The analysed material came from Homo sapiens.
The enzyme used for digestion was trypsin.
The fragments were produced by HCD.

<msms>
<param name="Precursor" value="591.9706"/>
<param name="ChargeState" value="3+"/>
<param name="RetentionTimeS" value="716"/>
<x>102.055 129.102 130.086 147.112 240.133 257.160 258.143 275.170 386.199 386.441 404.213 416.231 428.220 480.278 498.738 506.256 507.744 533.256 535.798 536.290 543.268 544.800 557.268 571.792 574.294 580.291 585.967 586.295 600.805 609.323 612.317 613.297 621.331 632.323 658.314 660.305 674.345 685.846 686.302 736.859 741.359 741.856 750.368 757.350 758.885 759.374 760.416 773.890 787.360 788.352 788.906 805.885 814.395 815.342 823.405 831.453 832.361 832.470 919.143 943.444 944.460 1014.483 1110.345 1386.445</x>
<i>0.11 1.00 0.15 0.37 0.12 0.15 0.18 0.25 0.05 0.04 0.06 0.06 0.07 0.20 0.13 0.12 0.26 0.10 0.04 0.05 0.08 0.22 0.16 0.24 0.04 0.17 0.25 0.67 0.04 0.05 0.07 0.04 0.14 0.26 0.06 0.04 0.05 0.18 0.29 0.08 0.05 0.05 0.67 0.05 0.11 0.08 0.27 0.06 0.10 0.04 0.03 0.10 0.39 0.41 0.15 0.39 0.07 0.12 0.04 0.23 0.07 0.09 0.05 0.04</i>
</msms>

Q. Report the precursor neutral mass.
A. Evaluating 3 × (m/z − 1.00728) gives 1772.890 Da.

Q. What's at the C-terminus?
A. Lysine (K)

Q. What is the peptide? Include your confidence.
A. ARAEEEEKAKVEEQK
Reliability: 99%
Competing matches: none found

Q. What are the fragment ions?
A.
y(1)-H2O+	129.10
b(13)++	750.37
precursor-NH3+++	586.30
b(7)+	815.34
b(14)++	814.40
y(7)+	831.45
y(1)+	147.11
b(6)+	686.30
y(6)+	760.42
y(5)+	632.32
b(9)++	507.74
precursor-H2O+++	585.97
y(2)+	275.17
b(10)++	571.79
b(8)+	943.44
y(9)++	544.80
y(8)++	480.28
b(12)++	685.85
y(2)-NH3+	258.14
b(5)+	557.27
y(2)-H2O+	257.16
y(1)-NH3+	130.09
b(11)++	621.33
b(9)-H2O++	498.74
imm(E)	102.06
y(4)+	533.26
a(7)+	787.36
b(14)-NH3++	805.89
b(9)+	1014.48
b(11)-H2O++	612.32
b(4)+	428.22
y(3)+	404.21
y(7)++	416.23
a(6)+	658.31
y(13)++	773.89
b(13)-NH3++	741.86
y(10)++	609.32
b(13)-H2O++	741.36
y(9)-NH3++	536.29
y(3)-H2O+	386.20
y(10)-NH3++	600.81
y(9)-H2O++	535.80

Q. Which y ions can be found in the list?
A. y1, y2, y3, y4, y5, y6, y7, y8, y9, y10 and y13.

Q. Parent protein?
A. Caldesmon (CALD1, Q05682), residues 373 to 387.